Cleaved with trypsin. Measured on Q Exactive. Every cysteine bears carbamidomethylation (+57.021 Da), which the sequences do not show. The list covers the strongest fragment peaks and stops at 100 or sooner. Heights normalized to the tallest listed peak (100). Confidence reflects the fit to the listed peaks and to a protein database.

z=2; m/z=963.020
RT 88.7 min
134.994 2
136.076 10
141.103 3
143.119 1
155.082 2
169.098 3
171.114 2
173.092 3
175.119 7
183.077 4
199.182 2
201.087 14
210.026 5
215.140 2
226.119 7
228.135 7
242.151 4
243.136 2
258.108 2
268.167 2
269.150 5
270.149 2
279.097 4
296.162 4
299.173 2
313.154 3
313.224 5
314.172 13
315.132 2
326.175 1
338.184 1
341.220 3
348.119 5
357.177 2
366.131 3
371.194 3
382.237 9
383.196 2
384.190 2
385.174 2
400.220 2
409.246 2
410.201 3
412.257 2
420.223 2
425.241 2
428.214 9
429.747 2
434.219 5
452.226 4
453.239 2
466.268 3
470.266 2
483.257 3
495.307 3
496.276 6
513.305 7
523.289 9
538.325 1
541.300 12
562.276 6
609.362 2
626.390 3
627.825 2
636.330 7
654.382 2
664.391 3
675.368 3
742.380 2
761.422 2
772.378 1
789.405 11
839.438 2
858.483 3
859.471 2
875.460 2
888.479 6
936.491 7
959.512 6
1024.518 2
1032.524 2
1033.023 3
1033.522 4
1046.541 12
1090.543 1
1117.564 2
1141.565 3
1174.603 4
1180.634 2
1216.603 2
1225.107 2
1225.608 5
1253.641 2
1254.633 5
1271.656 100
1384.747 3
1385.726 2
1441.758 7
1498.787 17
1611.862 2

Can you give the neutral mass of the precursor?
1924.025 Da = 2 × (m/z − 1.00728).

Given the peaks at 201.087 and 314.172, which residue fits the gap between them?
The gap amounts to 113.085; the matching residue is leucine or isoleucine (L/I) at residue mass 113.084.

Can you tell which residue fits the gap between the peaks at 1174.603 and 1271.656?
Peak-to-peak difference 97.053; matches proline (P), residue mass 97.053.

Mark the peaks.
175.119 → y1 +R
434.219 → y3 +CV
562.276 → y4 +Q
675.368 → y5 +L
789.405 → y6 +N
888.479 → y7 +V
959.512 → y8 +A
1046.541 → y9 +S
1174.603 → y10 +Q
1271.656 → y11 +P
636.330 → y11++
1384.747 → y12 +L
1441.758 → y13 +G
1498.787 → y14 +G
1611.862 → y15 +L
201.087 → b2 +EA
314.172 → b3 +L
541.300 → b6 +LGG
654.382 → b7 +L
772.378 → y6-NH3
1253.641 → y11-H2O
1254.633 → y11-NH3
627.825 → y11-NH3++
183.077 → b2-H2O
296.162 → b3-H2O
409.246 → b4-H2O
466.268 → b5-H2O
523.289 → b6-H2O
173.092 → a2
513.305 → a6
626.390 → a7
143.119 → internal LG-CO
171.114 → internal LG
226.119 → internal PQ
228.135 → internal NL
242.151 → internal LQ
268.167 → internal GLP
341.220 → internal LLGG
384.190 → internal PQSA
483.257 → internal PQSAV

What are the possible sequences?
EALLGGLPQSAVNLQCVR [near certain, 99%]

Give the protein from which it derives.
D-3-phosphoglycerate dehydrogenase (BN1205_091750, B9PNE7), residues 319 to 336.

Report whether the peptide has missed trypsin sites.
No.